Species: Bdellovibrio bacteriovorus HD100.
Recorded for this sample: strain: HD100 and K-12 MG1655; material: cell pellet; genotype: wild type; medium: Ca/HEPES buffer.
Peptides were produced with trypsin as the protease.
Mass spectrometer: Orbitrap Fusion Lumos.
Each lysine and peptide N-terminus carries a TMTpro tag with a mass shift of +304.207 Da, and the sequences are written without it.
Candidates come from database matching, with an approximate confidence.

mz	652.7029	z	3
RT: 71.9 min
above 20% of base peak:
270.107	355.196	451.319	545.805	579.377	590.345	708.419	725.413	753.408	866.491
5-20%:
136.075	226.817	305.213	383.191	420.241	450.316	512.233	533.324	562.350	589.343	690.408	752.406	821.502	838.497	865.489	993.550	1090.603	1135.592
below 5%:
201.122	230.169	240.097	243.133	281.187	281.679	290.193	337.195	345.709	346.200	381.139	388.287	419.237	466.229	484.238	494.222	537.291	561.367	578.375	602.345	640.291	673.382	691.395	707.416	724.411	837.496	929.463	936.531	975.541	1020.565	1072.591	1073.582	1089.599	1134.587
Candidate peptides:
1. DIGYLPGDIEQK: 99%
Modifications: only the fixed ones
Mass error: +0.4 ppm
Explained intensity: 85%
Bonds covered: 11 of 11
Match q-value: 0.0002
Protein: PhoH-like ATPase (phoH, Q6MPT0)
Residues: 302-313
Species: Bdellovibrio bacteriovorus
Order not fixed by the main ion series: none
Identified fragments:
136.075  imm Y
243.133  internal IE
270.107  internal PGD
281.679  y2-NH3^2
290.193  y2^2
305.213  tag ion
345.709  y3-H2O^2
346.200  y3-NH3^2
383.191  internal LPGD
420.241  b1
451.319  y1
512.233  internal PGDIE
533.324  b2
537.291  y7-NH3^2
545.805  y7^2
561.367  y2-H2O
562.350  a3
579.377  y2
590.345  b3
602.345  y8^2
640.291  internal PGDIEQ
690.408  y3-H2O
691.395  y3-NH3
708.419  y3
725.413  a4
753.408  b4
821.502  y4
838.497  a5
866.491  b5
936.531  y5
975.541  y6-H2O
993.550  y6
1020.565  b7
1072.591  y7-H2O
1073.582  y7-NH3
1090.603  y7
1135.592  b8